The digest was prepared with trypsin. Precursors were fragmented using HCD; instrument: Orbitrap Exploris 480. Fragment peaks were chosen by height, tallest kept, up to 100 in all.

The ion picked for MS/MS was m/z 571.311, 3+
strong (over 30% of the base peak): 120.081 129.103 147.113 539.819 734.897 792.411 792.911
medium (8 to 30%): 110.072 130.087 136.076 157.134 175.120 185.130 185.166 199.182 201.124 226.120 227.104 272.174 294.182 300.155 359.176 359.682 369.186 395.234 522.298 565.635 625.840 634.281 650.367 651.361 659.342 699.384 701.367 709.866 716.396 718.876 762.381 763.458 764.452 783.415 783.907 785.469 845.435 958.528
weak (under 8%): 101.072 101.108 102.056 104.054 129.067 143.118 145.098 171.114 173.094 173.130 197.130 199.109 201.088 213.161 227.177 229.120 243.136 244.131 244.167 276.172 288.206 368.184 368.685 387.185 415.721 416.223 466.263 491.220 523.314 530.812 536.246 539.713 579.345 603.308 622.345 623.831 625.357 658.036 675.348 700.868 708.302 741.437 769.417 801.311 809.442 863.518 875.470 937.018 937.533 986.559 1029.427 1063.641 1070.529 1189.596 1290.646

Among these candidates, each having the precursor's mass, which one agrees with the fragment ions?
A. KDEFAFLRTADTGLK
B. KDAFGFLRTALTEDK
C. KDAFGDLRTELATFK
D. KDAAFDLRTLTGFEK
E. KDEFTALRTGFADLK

KDAFGDLRTELATFK, option C. Looking at matched b and y ions, we get 5 for A, 7 for B, 17 for C, 7 for D and 5 for E.

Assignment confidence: secure
Fragment annotation:
a1 101.11
imm(E) 102.06
imm(F) 120.08
y1-H2O 129.10
y1-NH3 130.09
int. AT-CO 145.10
y1 147.11
int. LA-CO 157.13
int. AT 173.09
int. LA 185.13
int. DL-CO 201.12
b2-H2O 226.12
b2-NH3 227.10
int. DL 229.12
int. EL 243.14
b2 244.13
y2-H2O 276.17
y2 294.18
y3 395.23
y4 466.26
y9-H2O^2+ 530.81
y9^2+ 539.82
parent-NH3^3+ 565.64
y5 579.35
b11^2+ 623.83
y11^2+ 625.84
b6 634.28
b12^2+ 659.34
y12^2+ 699.38
b13-H2O^2+ 700.87
b13-NH3^2+ 701.37
b13^2+ 709.87
y13^2+ 734.90
b14^2+ 783.42
y14-NH3^2+ 783.91
y14^2+ 792.41
y14^2+ M+1 792.91
y7 809.44